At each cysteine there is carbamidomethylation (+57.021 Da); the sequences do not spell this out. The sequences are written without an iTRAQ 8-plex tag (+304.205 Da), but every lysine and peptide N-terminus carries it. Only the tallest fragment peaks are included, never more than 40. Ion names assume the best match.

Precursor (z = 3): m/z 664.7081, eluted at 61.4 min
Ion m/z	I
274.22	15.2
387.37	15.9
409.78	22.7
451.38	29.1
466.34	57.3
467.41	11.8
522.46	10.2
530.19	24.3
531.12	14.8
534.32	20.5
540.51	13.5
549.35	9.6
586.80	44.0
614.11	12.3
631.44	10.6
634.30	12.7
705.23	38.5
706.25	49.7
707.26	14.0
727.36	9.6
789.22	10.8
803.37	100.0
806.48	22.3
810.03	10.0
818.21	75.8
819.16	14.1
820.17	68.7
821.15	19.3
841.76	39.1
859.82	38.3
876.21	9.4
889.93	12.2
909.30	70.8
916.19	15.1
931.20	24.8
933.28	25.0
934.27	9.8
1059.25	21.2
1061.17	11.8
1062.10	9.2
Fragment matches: 274.22 is y2 +VR, 534.32 is y4 +FL, 706.25 is y6 +GD, 820.17 is y7 +N, 933.28 is y8 +L, 634.30 is b3 +EAE, 705.23 is b4 +A, 818.21 is b5 +L, 931.20 is b6 +L, 1059.25 is b7 +Q, 530.19 is b7(2+), 586.80 is b8(2+) +L, 803.37 is b12(2+), 859.82 is b13(2+) +L, 909.30 is b14(2+) +V, 707.26 is y6 M+1, 819.16 is b5 M+1, 821.15 is y7 M+1, 934.27 is y8 M+1
ID: EAEALLQLNGDFLVR (almost certain, 99%)
PTMs: only the fixed ones; Monoisotopic mass: 1991.0994 Da; Error: +1.5 ppm; Bonds covered: 11 of 14; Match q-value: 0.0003; From protein: SHC-transforming protein 1 (Shc1, Q5M824); Precursor neutral mass: 1991.102 Da

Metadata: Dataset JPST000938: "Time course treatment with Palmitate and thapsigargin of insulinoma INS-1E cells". Sample origin: Rattus rattus. Conditions of this sample: material: INS-1E insulinoma cells; strain: INS-1E. Protease: trypsin. Acquired on LTQ Orbitrap Velos with CID. Fragments were measured at unit resolution, so match them within 0.5 m/z.